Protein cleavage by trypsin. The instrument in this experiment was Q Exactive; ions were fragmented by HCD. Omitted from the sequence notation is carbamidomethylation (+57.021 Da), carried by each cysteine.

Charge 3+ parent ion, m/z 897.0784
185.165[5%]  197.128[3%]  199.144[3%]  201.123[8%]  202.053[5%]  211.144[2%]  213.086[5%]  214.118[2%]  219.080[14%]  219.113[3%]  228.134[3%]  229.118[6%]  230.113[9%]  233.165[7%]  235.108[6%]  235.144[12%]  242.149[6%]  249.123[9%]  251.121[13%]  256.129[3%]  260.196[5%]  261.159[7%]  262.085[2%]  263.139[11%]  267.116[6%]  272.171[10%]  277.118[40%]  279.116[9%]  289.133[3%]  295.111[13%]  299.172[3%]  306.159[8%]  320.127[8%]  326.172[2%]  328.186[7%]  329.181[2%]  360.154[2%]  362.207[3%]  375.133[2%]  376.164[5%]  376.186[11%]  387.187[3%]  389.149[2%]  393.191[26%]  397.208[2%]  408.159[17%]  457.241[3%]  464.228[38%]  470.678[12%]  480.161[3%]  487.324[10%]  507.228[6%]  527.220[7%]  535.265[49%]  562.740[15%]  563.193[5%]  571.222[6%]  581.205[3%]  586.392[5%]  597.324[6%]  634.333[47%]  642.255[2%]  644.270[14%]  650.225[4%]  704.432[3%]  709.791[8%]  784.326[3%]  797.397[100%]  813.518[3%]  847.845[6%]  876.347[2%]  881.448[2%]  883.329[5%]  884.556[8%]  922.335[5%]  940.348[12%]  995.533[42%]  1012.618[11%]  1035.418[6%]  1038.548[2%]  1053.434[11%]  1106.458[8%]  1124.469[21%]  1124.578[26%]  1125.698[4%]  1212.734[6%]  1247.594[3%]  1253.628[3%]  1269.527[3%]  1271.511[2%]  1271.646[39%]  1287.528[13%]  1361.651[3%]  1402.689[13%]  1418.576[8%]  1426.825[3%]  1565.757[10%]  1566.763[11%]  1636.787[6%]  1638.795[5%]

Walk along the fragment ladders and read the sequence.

Precursor m/z = 897.0784, charge = 3+, neutral mass = 2688.213 Da.

From the C-terminus, the y series, with water plus one proton (19.018) as its origin:
y2 306.159: +287.141 = a gap that could be M + R, or T + W
y3 393.191: +87.032 = S
y4 464.228: +71.037 = A
y5 535.265: +71.037 = A
y6 634.333: +99.068 = V
y7 797.397: +163.064 = Y
y9 995.533: +198.136 = maybe V + V
y10 1124.578: +129.045 = E
y11 1271.646: +147.068 = F
y12 1402.689: +131.043 = M
y13 1565.757: +163.068 = Y
y14 1636.787: +71.030 = A
Gap from the last y ion to MH+: 1052.43 = a gap (residues unknown)

The b series goes from the N-terminus, and its starting value is a proton (1.007):
b2 219.080: +218.073 = a gap that could be A + M(+15.99), or M + S
b3 320.127: +101.047 = T
b4 480.161: +160.034 = C(+57.02)
b5 581.205: +101.044 = T
b? 883.329: +302.124 = a gap (residues unknown)
b? 940.348: +57.019 = G
b? 1053.434: +113.086 = L/I
b? 1124.469: +71.035 = A
b? 1287.528: +163.059 = Y
b? 1418.576: +131.048 = M

Reading, N- to C-terminus: <218.073>TCT<302.124>GLAYMFE<198.136>YVAAS<287.141> (unresolved stretches are given as masses). L = Leu or Ile.

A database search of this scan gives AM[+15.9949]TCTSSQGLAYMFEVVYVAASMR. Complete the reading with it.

Gap 218.073 -> AM[+15.9949] (218.073)
Gap 302.124 -> SSQ (302.123)
Gap 198.136 -> VV (198.137)
Gap 287.141 -> MR (287.142)
The peptide's calculated mass is 2688.206 Da.

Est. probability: 0.99
Fragment ions:
- internal VV, 199.144
- internal EV-28, 201.123
- b2, 219.080
- internal EV, 229.118
- internal AAS, 230.113
- internal AY, 235.108
- internal VY-28, 235.144
- internal GLA, 242.149
- internal FE-28, 249.123
- internal MF-28, 251.121
- b3-64, 256.129
- internal TC, 262.085
- internal VY, 263.139
- internal YM-28, 267.116
- internal FE, 277.118
- internal MF, 279.116
- y2-17, 289.133
- internal YM, 295.111
- internal QGL, 299.172
- y2, 306.159
- b3, 320.127
- internal EVV, 328.186
- internal VAAS, 329.181
- internal SSQG, 360.154
- internal VVY, 362.207
- y3-17, 376.164
- internal FEV, 376.186
- y3, 393.191
- internal MFE, 408.159
- y4, 464.228
- b4, 480.161
- internal MFEV, 507.228
- y5, 535.265
- b5-18, 563.193
- internal YMFE, 571.222
- b5, 581.205
- y6, 634.333
- b6-18, 650.225
- y7, 797.397
- b9-64, 876.347
- b8, 883.329
- b9-18, 922.335
- b9, 940.348
- y9, 995.533
- b10-18, 1035.418
- b10, 1053.434
- b11-18, 1106.458
- b11, 1124.469
- y10, 1124.578
- y11-18, 1253.628
- b12-18, 1269.527
- y11, 1271.646
- b12, 1287.528
- y12, 1402.689
- b13, 1418.576
- y13, 1565.757
- y13 M+1, 1566.763
- y14, 1636.787